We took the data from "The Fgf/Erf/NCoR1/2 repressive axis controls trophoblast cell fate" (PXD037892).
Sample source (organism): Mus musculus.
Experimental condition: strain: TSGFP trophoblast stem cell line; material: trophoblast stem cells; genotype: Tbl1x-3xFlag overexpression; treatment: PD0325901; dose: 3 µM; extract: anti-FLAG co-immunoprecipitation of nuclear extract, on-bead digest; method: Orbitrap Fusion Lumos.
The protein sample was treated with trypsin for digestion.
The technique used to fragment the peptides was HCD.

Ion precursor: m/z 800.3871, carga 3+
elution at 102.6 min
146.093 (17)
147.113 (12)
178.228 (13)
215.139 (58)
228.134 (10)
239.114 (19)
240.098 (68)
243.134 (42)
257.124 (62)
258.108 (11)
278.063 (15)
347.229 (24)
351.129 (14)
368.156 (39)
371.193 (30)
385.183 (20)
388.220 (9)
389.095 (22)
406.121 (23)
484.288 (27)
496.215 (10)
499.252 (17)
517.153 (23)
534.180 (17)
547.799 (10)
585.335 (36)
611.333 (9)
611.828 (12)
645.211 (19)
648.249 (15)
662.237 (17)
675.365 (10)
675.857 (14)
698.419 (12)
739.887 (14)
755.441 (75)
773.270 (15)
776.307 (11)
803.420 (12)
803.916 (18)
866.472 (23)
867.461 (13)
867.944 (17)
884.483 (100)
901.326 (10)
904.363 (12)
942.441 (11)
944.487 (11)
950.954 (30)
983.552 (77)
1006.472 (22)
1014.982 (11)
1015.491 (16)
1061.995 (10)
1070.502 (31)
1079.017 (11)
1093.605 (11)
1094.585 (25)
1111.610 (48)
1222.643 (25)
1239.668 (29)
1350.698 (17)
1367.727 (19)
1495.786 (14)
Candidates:
1. LEQQC(+45.99)QQQQQQVEGLTHSLK - 0.99
Elemental formula: C98H163N31O35S2; Calculated monoisotopic mass: 2398.1369 Da; Cleavages seen: 17 of 19; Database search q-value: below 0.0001; Protein: Nuclear mitotic apparatus protein 1 (Numa1, E9Q7G0); Organism: Mus musculus; Neutral mass: 2398.139 Da; Order taken from the database: L1-E2, S18-L19
Peak identities: y1 147.113 | a2 215.139 | int QV 228.134 | int TH 239.114 | int EQ-H2O 240.098 | b2 243.134 | int QQ 257.124 | int EQ 258.108 | int QC(+45.99) 278.063 | y3 347.229 | b3 371.193 | int QQQ 385.183 | int QQC(+45.99) 406.121 | y4 484.288 | b4 499.252 | int QQC(+45.99)Q 534.180 | y10-NH3^2 547.799 | y5 585.335 | y11-H2O^2 611.333 | y11-NH3^2 611.828 | b5 648.249 | y12-H2O^2 675.365 | y12-NH3^2 675.857 | y6 698.419 | y13-NH3^2 739.887 | y7 755.441 | b6 776.307 | y14-H2O^2 803.420 | y14-NH3^2 803.916 | y8-H2O 866.472 | y8-NH3 867.461 | y15-NH3^2 867.944 | y8 884.483 | b7 904.363 | y16-NH3^2 942.441 | y16^2 950.954 | y9 983.552 | y17-NH3^2 1006.472 | y17^2 1014.982 | y17^2 iso1 1015.491 | y18^2 1079.017 | y10-H2O 1093.605 | y10-NH3 1094.585 | y10 1111.610 | y11-NH3 1222.643 | y11 1239.668 | y12-NH3 1350.698 | y12 1367.727 | y13 1495.786